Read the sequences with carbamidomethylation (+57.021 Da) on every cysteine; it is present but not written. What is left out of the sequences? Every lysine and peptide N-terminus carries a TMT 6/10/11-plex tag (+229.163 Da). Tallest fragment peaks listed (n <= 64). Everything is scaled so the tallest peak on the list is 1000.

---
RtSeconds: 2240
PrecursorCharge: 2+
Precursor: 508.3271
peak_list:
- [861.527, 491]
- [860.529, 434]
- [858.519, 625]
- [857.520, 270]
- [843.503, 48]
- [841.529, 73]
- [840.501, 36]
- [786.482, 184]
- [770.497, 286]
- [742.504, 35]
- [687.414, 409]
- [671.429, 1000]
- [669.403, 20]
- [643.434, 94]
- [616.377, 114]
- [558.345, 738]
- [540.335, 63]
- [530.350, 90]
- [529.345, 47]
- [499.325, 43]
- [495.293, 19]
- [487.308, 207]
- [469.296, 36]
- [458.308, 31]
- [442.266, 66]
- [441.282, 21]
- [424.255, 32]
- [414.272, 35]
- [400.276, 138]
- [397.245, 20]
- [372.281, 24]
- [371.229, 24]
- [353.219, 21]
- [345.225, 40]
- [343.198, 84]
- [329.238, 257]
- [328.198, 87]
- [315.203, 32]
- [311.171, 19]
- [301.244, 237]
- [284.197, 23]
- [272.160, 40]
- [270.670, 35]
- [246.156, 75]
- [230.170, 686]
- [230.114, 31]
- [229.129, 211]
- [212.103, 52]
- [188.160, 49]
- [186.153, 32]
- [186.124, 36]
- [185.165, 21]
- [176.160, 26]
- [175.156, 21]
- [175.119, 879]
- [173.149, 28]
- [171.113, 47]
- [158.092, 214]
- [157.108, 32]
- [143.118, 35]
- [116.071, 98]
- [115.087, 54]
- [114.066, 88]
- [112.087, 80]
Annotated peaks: 112.087 immonium R-NH3, 143.118 int(VA-CO), 157.108 y1-H2O+, 158.092 y1-NH3+, 171.113 int(VA), 175.119 y1+, 212.103 int(ASA-H2O), 229.129 y2-NH3+, 230.114 int(ASA), 230.170 intact tag, 246.156 y2+, 272.160 int(SAL), 284.197 int(ALV), 301.244 a1+, 328.198 y3-NH3+, 329.238 b1+, 343.198 int(ASAL), 345.225 y3+, 371.229 int(SALV), 372.281 a2+, 400.276 b2+, 441.282 y4-NH3+, 458.308 y4+, 469.296 b3-H2O+, 487.308 b3+, 499.325 precursor-H2O++, 529.345 y5+, 530.350 a4+, 540.335 b4-H2O+, 558.345 b4+, 616.377 y6+, 643.434 a5+, 669.403 y7-H2O+, 671.429 b5+, 687.414 y7+, 742.504 a6+, 770.497 b6+, 841.529 b7+
Best hit: VASALVAR
Confidence: high
PTMs: only the fixed ones
Elemental formula: C42[13C]4H83N12[15N]O12
Theoretical neutral mass: 1014.6389 Da
Error: +0.8 ppm
Matched intensity: 70%
Backbone bonds with an ion: 7 of 7
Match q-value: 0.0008

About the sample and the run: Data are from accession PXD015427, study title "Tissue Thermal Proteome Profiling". Species of origin: Rattus norvegicus. Proteolysis was carried out with trypsin. Run on Q Exactive, fragmented with HCD.